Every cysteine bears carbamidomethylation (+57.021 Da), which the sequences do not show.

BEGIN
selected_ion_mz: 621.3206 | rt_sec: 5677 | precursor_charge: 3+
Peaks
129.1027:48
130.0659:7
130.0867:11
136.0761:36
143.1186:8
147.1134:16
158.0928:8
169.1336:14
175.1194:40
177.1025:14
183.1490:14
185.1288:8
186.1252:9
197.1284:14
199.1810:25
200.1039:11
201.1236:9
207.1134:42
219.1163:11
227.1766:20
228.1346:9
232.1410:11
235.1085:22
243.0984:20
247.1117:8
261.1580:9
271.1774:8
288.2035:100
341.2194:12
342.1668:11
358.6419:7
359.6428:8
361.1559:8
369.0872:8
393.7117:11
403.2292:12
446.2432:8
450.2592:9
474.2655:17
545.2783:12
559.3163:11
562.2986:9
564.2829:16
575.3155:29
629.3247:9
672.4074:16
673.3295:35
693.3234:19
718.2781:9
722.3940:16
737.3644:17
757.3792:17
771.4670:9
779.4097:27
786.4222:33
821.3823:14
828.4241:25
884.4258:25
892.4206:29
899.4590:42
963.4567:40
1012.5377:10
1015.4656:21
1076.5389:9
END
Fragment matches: 175.1194 -> y1+ +R, 288.2035 -> y2+ +L, 564.2829 -> y4+ +EM(ox), 693.3234 -> y5+ +E, 821.3823 -> y6+ +Q, 892.4206 -> y7+ +A, 963.4567 -> y8+ +A, 1076.5389 -> y9+ +I, 247.1117 -> b2+ +M(ox)V, 361.1559 -> b4+ +GG, 545.2783 -> b6+ +IA, 673.3295 -> b7+ +Q, 786.4222 -> b8+ +I, 158.0928 -> y1-NH3+, 271.1774 -> y2-NH3+, 629.3247 -> y5-CH4SO+, 828.4241 -> y7-CH4SO+, 899.4590 -> y8-CH4SO+, 1012.5377 -> y9-CH4SO+, 219.1163 -> a2+, 228.1346 -> internal-GGI
Match: M(ox)VGGIAQIIAAQEEM(ox)LR
Est. probability: 99%
Mods: oxidation on M1 and oxidation on M15 | Molecular formula: C78H136N22O26S2 | Theoretical neutral mass: 1860.9438 Da | Mass error: -2.0 ppm | Cleavages seen: 12 of 16 | Protein: Talin-1 (TLN1, Q9Y490) | Residues: 2494-2510 | Species: Homo sapiens | Measured neutral mass: 1860.940 Da

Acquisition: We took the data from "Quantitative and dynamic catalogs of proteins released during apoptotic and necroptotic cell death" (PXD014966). Source species: Homo sapiens. Urea denaturation and sonication, DTT reduction, iodoacetamide alkylation, LysC/trypsin overnight digestion, C18 StageTip cleanup; label-free LC-MS/MS on Orbitrap instruments. Recorded for this sample: time: 3 h; method: label-free. The protease used was trypsin. The technique used to fragment the peptides was HCD.